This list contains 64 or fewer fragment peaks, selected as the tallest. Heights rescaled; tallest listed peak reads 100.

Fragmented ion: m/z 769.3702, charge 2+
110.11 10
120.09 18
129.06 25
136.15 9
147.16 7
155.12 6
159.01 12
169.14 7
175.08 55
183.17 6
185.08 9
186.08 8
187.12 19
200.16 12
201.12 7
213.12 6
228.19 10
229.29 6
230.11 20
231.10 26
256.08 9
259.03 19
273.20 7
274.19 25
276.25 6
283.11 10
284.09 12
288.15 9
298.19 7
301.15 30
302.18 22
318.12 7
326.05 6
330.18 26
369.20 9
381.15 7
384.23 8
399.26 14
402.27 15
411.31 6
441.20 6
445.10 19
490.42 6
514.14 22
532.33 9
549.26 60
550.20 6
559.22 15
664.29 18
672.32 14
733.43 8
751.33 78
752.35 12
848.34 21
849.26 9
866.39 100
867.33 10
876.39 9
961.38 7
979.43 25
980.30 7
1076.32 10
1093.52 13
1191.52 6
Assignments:
y1 +R 175.08
y2 +V 274.19
y3 +K 402.27
y4 +F 549.26
y5 +D 664.29
y6 +S 751.33
y7 +D 866.39
y8 +L 979.43
y8²⁺ 490.42
y9 +N 1093.52
b2 +(pyro)-EF 259.03
b3 +A 330.18
b4 +D 445.10
b5 +N 559.22
b6 +L 672.32
y2-H2O 256.08
y3-H2O 384.23
y4-NH3 532.33
y6-H2O 733.43
y7-H2O 848.34
y10-NH3 1191.52
a2 231.10
F immonium 120.09
y4+i 550.20
y6+i 752.35
y7-H2O+i 849.26
y7+i 867.33
y8+i 980.30
Candidates, best first:
1. (pyro)-EFADNLDSDFKVR, leaning, 75%
Neutral mass: 1536.726 Da

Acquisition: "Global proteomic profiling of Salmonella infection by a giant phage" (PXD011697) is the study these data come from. The biological material was derived from Salmonella phage SPN3US. Conditions of this sample: material: cells; medium: M9CA medium with glucose. Proteolytic enzyme: trypsin. For these measurements the instrument was Orbitrap Fusion Lumos. Low-resolution MS/MS; allow 0.5 m/z on fragment masses.